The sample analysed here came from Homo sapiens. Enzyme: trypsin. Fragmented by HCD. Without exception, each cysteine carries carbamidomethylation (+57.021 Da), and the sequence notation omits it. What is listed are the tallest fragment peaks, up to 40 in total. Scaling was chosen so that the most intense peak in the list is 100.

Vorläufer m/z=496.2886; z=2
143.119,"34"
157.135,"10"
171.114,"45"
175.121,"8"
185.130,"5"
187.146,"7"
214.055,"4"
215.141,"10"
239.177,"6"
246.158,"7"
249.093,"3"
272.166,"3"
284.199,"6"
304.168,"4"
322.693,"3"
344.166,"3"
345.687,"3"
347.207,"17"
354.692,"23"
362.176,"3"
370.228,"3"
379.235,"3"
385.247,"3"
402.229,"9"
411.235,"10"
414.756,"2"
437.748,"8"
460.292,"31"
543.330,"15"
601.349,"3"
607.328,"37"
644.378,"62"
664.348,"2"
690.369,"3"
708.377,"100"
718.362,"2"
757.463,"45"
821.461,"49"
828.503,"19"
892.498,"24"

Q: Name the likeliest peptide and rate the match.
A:
  VAITM[Oxidation]LTAR: 99%

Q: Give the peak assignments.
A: 175.121: y1 | 246.158: y2 | 347.207: y3 | 460.292: y4 | 607.328: y5 | 304.168: y5++ | 708.377: y6 | 354.692: y6++ | 821.461: y7 | 411.235: y7++ | 892.498: y8 | 171.114: b2 | 284.199: b3 | 385.247: b4 | 543.330: y5-CH4SO | 272.166: y5-CH4SO++ | 644.378: y6-CH4SO | 690.369: y6-H2O | 322.693: y6-CH4SO++ | 345.687: y6-H2O++ | 757.463: y7-CH4SO | 379.235: y7-CH4SO++ | 402.229: y7-H2O++ | 828.503: y8-CH4SO | 437.748: y8-H2O++ | 143.119: a2 | 157.135: int. AI-CO | 185.130: int. AI | 187.146: int. IT-CO | 215.141: int. IT | 249.093: int. TM[Oxidation] | 344.166: int. ITM[Oxidation]-H2O | 362.176: int. ITM[Oxidation]

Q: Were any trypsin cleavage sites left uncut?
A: No, none.

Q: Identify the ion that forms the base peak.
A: The ion y6 accounts for m/z 708.377: the last 6 residues (TMLTAR), charge 1+.

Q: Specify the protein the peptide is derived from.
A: N-formyl peptide receptor 2 (FPR2, P25090), residues 193 to 201.